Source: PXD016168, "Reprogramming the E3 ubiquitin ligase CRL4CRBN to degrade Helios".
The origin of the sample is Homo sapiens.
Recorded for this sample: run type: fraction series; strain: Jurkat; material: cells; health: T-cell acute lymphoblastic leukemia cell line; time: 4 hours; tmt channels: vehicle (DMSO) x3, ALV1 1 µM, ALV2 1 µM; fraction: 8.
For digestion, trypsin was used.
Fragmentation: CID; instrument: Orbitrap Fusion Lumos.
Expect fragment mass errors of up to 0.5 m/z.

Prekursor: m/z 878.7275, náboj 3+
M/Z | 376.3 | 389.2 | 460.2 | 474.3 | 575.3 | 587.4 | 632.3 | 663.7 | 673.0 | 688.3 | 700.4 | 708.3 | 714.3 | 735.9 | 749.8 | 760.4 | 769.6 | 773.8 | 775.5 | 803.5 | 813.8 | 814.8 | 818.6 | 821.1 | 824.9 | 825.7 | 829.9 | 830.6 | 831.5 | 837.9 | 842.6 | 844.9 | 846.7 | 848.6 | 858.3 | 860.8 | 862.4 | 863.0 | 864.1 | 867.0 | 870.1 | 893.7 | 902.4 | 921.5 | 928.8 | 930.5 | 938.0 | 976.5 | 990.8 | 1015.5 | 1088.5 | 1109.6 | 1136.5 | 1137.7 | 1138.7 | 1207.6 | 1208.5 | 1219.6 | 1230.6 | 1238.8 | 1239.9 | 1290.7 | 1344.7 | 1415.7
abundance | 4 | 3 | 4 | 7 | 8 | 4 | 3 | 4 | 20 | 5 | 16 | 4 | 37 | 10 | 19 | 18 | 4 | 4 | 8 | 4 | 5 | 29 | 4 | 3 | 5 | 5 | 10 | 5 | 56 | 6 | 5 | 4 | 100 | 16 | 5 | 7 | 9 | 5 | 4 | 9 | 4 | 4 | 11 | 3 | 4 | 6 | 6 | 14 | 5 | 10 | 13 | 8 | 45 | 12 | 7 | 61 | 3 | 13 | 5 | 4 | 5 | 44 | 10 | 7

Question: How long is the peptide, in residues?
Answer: The peptide is 23 residues long.

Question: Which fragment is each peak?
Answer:
474.3,y5
587.4,y6 +L
688.3,y7 +T
775.5,y8 +S
862.4,y9 +S
976.5,y10 +N
1136.5,y11 +C[+57.0215]
1207.6,y12 +A
1344.7,y13 +H
673.0,y13²⁺
1415.7,y14 +A
708.3,y14²⁺
773.8,y15²⁺ +M
902.4,y17²⁺ +PC[+57.0215]
938.0,y18²⁺ +A
575.3,b3 +[+229.1629]-ESE
632.3,b4 +G
760.4,b5 +Q
831.5,b6 +A
1088.5,b8 +PC[+57.0215]
1219.6,b9 +M
1290.7,b10 +A
714.3,b11²⁺ +H
749.8,b12²⁺ +A
829.9,b13²⁺ +C[+57.0215]
930.5,b15²⁺ +NS
1109.6,b19²⁺
1230.6,b22²⁺ +GQG
1015.5,b17-H2O²⁺
1208.5,y12 isotope

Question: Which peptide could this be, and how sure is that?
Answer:
- [+229.1629]-ESEGQAPC[+57.0215]MAHAC[+57.0215]NSSTLGGQGR (0.99)